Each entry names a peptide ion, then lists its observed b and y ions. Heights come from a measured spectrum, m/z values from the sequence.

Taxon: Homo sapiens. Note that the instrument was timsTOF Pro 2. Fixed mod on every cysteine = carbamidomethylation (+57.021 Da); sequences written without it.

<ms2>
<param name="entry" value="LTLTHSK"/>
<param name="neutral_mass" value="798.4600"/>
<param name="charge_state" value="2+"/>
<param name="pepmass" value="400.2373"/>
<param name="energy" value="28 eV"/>
<mz_array>686.383 585.336 472.251 371.204 234.145</mz_array>
<intensity_array>9999 8944 8261 9999 7079</intensity_array>
<assignment>"y6" "y5" "y4" "y3" "y2"</assignment>
</ms2>

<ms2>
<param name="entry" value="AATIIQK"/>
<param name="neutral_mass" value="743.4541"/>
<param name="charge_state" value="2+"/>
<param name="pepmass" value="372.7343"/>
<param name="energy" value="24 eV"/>
<mz_array>673.424 602.387 501.340 388.255 357.213 275.171 244.129</mz_array>
<intensity_array>3208 4196 8700 9999 2014 5800 1672</intensity_array>
<assignment>"y6" "y5" "y4" "y3" "b4" "y2" "b3"</assignment>
</ms2>

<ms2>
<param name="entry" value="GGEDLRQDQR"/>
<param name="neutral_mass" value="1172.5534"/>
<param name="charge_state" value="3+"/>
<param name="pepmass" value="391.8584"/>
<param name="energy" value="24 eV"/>
<mz_array>756.363 628.305 558.773 546.263 530.263 465.741 418.204 408.228 351.686 303.178</mz_array>
<intensity_array>2440 6000 4279 2519 5122 9999 2719 6757 3200 3679</intensity_array>
<assignment>"b7" "b6" "y9^2" "y4" "y8^2" "y7^2" "y3" "y6^2" "y5^2" "y2"</assignment>
</ms2>

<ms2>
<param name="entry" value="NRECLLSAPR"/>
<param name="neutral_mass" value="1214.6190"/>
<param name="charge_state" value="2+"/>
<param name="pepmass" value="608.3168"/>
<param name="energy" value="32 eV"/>
<mz_array>945.482 944.462 873.425 816.440 786.393 673.309 656.409 560.225 543.325 430.241 400.194</mz_array>
<intensity_array>3933 6855 7753 7865 5170 9999 4494 5732 4943 9550 4270</intensity_array>
<assignment>"y8" "b8" "b7" "y7" "b6" "b5" "y6" "b4" "y5" "y4" "b3"</assignment>
</ms2>

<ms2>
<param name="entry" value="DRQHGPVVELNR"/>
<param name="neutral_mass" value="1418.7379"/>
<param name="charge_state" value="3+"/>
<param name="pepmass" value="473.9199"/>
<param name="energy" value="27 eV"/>
<mz_array>889.464 826.478 790.395 729.425 630.357 623.320 594.274 537.253 531.289 402.246 297.641 269.130</mz_array>
<intensity_array>3237 6000 4189 7333 3237 9047 6093 9901 4570 6381 9999 8285</intensity_array>
<assignment>"b8" "y7" "b7" "y6" "y5" "b11^2" "b5" "b4" "y4" "y3" "b5^2" "b4^2"</assignment>
</ms2>